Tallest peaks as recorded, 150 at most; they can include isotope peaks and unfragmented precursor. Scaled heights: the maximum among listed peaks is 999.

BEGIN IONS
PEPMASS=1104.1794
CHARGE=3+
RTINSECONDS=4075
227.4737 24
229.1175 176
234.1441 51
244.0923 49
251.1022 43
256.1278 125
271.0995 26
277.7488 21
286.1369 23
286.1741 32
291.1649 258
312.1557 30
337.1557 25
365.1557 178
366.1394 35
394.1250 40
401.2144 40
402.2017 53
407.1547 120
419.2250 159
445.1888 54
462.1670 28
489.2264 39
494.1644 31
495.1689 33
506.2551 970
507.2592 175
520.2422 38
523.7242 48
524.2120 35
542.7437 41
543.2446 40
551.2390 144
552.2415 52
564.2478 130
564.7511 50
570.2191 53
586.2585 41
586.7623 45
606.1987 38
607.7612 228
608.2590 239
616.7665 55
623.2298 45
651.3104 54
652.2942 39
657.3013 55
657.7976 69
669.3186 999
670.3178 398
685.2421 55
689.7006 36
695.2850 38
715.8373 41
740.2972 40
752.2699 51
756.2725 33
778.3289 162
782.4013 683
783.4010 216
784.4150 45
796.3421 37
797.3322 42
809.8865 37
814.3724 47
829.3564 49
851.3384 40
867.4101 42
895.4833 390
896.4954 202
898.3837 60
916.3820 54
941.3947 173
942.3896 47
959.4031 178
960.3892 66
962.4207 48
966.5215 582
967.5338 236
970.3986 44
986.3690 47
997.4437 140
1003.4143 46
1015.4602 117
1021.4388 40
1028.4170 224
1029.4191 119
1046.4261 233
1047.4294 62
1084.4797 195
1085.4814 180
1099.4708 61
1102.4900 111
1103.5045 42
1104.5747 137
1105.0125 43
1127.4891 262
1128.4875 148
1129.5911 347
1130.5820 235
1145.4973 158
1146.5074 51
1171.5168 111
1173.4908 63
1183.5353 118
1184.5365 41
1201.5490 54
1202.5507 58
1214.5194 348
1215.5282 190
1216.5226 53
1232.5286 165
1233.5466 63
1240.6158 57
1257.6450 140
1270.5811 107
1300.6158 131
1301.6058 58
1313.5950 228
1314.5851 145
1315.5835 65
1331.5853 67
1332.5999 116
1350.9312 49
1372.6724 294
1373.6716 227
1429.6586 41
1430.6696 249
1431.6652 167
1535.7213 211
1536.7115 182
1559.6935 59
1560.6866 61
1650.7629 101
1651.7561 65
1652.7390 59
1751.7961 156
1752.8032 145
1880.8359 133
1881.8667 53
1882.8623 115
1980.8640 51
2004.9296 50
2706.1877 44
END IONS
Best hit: (+43.01)-SPHWGSTYSVSVVETDYDQYALLYSQGSK
Match probability: 0.80
Measured neutral mass: 3309.516 Da
Assigned peaks: VE internal = 229.1175, y2+ = 234.1441, DQ internal = 244.0923, YS internal = 251.1022, VSV internal = 286.1741, y3+ = 291.1649, a3+ = 337.1557, b3+ = 365.1557, DYD internal = 394.1250, y4-H2O+ = 401.2144, y4-NH3+ = 402.2017, YDQ internal = 407.1547, y4+ = 419.2250, VETD internal = 445.1888, y5-NH3+ = 489.2264, TDYD internal = 495.1689, y5+ = 506.2551, y5+ iso1 = 507.2592, b9++ = 523.7242, b4+ = 551.2390, b4+ iso1 = 552.2415, b10-H2O++ = 564.2478, b10-H2O++ iso1 = 564.7511, YDQY internal = 570.2191, b11-H2O++ = 607.7612, b5+ = 608.2590, b11++ = 616.7665, y6-H2O+ = 651.3104, y6-NH3+ = 652.2942, b12-H2O++ = 657.3013, b12-H2O++ iso1 = 657.7976, y6+ = 669.3186, y6+ iso1 = 670.3178, b6+ = 695.2850, b13++ = 715.8373, b7-H2O+ = 778.3289, y7+ = 782.4013, y7+ iso1 = 783.4010, b7+ = 796.3421, y15-H2O++ = 867.4101, y8+ = 895.4833, b8-H2O+ = 941.3947, b8-H2O+ iso1 = 942.3896, b8+ = 959.4031, y9+ = 966.5215, b9-H2O+ = 1028.4170, b9-H2O+ iso1 = 1029.4191, b9+ = 1046.4261, b9+ iso1 = 1047.4294, b10-H2O+ = 1127.4891, b10-H2O+ iso1 = 1128.4875, y10+ = 1129.5911, b10+ = 1145.4973, b10+ iso1 = 1146.5074, b11-H2O+ = 1214.5194, b11-H2O+ iso1 = 1215.5282, b11-H2O+ iso2 = 1216.5226, b11+ = 1232.5286, y11-NH3+ = 1240.6158, y11+ = 1257.6450, b12-H2O+ = 1313.5950, b12+ = 1331.5853, y12+ = 1372.6724, y12+ iso1 = 1373.6716, b13+ = 1430.6696, b13+ iso1 = 1431.6652, y13+ = 1535.7213, y13+ iso1 = 1536.7115, b14+ = 1559.6935, b14+ iso1 = 1560.6866, y14+ = 1650.7629, y14+ iso1 = 1651.7561, y15+ = 1751.7961, y15+ iso1 = 1752.8032, y16+ = 1880.8359

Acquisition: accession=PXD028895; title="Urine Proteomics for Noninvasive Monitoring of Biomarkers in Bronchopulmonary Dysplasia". Sample: Homo sapiens. Peptides were generated by digestion with trypsin. Mass spectrometer: Q Exactive. Fragmentation method: HCD.